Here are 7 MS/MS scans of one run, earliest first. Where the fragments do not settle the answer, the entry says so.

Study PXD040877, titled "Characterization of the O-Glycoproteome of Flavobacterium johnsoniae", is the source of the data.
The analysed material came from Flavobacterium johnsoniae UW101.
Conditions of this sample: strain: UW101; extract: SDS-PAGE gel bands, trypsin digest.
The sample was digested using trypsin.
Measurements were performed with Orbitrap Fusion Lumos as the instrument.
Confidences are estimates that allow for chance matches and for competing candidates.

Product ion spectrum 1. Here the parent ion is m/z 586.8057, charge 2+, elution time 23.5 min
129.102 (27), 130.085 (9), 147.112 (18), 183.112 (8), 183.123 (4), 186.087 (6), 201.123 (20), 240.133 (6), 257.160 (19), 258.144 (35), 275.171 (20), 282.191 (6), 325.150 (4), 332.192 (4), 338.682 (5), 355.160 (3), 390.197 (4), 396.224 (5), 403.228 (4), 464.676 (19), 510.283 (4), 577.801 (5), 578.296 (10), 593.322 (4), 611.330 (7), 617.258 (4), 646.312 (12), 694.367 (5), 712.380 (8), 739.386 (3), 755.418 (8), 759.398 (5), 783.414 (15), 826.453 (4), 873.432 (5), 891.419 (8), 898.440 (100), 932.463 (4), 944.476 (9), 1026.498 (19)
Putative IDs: {"[Delta:H(2)C(2)]-RVPMTTADQK": "80%"}
What each peak is: 129.102: y1-H2O; 130.085: y1-NH3; 147.112: y1; 183.123: b1; 257.160: y2-H2O; 258.144: y2-NH3; 275.171: y2; 282.191: b2; 390.197: y3; 510.283: b4; 577.801: precursor-H2O(2+); 578.296: precursor-NH3(2+); 593.322: b5-H2O; 611.330: b5; 617.258: PMTTAD internal; 694.367: b6-H2O; 712.380: b6; 755.418: a7; 783.414: b7; 891.419: y8; 898.440: b8; 1026.498: b9

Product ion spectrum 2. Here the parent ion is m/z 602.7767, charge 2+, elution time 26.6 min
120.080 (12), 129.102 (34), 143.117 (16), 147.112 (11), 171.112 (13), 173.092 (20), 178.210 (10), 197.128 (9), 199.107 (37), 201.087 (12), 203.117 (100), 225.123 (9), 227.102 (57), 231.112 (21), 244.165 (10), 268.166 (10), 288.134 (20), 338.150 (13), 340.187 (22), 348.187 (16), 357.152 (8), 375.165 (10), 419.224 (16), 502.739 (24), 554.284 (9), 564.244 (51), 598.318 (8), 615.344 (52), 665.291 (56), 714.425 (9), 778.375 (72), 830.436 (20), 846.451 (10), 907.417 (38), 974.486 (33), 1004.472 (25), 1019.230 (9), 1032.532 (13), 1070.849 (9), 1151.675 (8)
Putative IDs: {"AEPEITPEM[Dioxidation]R": "85%"}
Formula: C49H81N13O20S; Matched intensity: 36%; Bonds covered: 6 of 9; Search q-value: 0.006; From protein: Aminopeptidase (Fjoh_1152, A5FKT5)
What each peak is: 173.092: a2; 201.087: b2; 338.150: y2; 340.187: PEI internal; 502.739: y8(2+); 564.244: y4; 665.291: y5; 778.375: y6; 907.417: y7; 1004.472: y8

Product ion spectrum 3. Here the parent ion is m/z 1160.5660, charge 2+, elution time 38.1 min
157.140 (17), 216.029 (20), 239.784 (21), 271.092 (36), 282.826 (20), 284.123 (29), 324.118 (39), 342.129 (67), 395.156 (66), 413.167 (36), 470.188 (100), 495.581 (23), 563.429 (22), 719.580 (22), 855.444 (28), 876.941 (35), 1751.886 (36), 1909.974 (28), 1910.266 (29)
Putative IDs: {"[Delta:H(2)C(2)]-EDAAGVPDAPSHFQHTAGLVFK": "40%"}
What each peak is: 271.092: b2; 284.123: PDA internal; 324.118: b3-H2O; 342.129: b3; 395.156: b4-H2O; 413.167: b4; 470.188: b5; 1751.886: y16

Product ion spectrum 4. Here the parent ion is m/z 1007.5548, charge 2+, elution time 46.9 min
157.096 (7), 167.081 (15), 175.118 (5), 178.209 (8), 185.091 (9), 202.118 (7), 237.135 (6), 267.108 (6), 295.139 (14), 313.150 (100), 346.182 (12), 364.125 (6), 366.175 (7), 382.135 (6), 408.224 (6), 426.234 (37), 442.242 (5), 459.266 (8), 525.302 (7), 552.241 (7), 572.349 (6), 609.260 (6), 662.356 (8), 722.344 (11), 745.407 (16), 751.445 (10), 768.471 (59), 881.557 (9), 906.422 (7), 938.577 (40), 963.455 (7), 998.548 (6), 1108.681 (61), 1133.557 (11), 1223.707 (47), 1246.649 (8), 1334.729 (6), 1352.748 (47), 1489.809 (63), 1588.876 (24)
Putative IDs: {"[Acetyl]-AAQIVHEDGIGIPVLLGNR": "75%"}
What each peak is: 157.096: a2; 167.081: b2-H2O; 175.118: y1; 185.091: b2; 237.135: VH internal; 267.108: HE internal; 295.139: b3-H2O; 313.150: b3; 346.182: y3; 364.125: HED-H2O internal; 366.175: VHE internal; 382.135: HED internal; 408.224: b4-H2O; 426.234: b4; 442.242: y4-NH3; 459.266: y4; 525.302: b5; 572.349: y5; 662.356: b6; 745.407: y14(2+); 751.445: y7-NH3; 768.471: y7; 881.557: y8; 906.422: b8; 938.577: y9; 963.455: b9; 998.548: precursor-H2O(2+); 1108.681: y11; 1133.557: b11; 1223.707: y12; 1246.649: b12; 1334.729: y13-H2O; 1352.748: y13; 1489.809: y14; 1588.876: y15

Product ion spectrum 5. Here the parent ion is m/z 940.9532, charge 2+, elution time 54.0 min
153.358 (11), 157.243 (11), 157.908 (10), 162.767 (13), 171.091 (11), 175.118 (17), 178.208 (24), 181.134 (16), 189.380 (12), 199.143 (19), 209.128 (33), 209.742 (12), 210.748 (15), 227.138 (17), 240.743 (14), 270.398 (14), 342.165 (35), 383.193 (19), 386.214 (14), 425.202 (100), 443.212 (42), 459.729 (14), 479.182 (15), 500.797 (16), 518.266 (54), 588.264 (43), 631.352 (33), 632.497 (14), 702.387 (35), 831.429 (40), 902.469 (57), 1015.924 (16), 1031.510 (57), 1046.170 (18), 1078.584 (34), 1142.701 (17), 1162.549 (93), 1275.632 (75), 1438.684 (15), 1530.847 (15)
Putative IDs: {"[Acetyl]-LADTYLMEAEALGGTGAR": "90%"}
Formula: C80H129N21O29S; Matched intensity: 70%; Bonds covered: 12 of 17; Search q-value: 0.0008; From protein: RagB/SusD domain protein (Fjoh_1561, A5FJL9)
What each peak is: 175.118: y1; 199.143: a2; 209.128: b2-H2O; 227.138: b2; 342.165: b3; 386.214: y4-H2O; 425.202: b4-H2O; 443.212: b4; 518.266: y6; 588.264: b5-H2O; 631.352: y7; 702.387: y8; 831.429: y9; 902.469: y10; 1031.510: y11; 1162.549: y12; 1275.632: y13; 1438.684: y14

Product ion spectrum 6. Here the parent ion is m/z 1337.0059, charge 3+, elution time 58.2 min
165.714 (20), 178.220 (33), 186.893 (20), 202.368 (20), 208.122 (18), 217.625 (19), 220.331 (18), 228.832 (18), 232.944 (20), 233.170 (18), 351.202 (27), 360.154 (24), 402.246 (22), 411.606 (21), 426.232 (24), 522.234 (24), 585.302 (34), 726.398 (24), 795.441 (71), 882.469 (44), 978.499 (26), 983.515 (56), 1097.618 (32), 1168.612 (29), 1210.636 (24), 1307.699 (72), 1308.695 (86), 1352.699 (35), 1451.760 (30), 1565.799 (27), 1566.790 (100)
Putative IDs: no peptide assigned

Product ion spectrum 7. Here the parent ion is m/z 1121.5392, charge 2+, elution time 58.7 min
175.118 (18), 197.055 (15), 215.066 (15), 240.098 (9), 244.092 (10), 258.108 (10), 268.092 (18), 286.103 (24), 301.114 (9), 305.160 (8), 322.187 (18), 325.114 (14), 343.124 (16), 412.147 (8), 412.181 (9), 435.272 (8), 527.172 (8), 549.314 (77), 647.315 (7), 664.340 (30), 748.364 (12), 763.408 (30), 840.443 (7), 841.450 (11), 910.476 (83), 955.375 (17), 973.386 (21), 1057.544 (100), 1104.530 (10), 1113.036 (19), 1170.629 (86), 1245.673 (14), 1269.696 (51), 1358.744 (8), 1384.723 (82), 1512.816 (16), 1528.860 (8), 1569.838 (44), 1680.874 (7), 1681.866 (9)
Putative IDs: {"[Acetyl]-DGAGSDQGKDVLFFVDNIFR": "85%"}
Formula: C100H148N26O33; Matched intensity: 92%; Bonds covered: 16 of 19; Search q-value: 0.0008; From protein: ATP synthase subunit beta (atpD, A5FLS1)
What each peak is: 175.118: y1; 197.055: b2-H2O; 215.066: b2; 244.092: DQ internal; 258.108: a3; 268.092: b3-H2O; 286.103: b3; 301.114: DQG internal; 305.160: y2-NH3; 322.187: y2; 325.114: b4-H2O; 343.124: b4; 412.147: b5-H2O; 435.272: y3; 527.172: b6-H2O; 549.314: y4; 647.315: y5-NH3; 664.340: y5; 763.408: y6; 840.443: y14-H2O(2+); 910.476: y7; 955.375: b10-H2O; 973.386: b10; 1057.544: y8; 1113.036: precursor-NH3(2+); 1170.629: y9; 1269.696: y10; 1384.723: y11; 1512.816: y12; 1569.838: y13; 1680.874: y14-NH3; 1681.866: y14-NH3 13C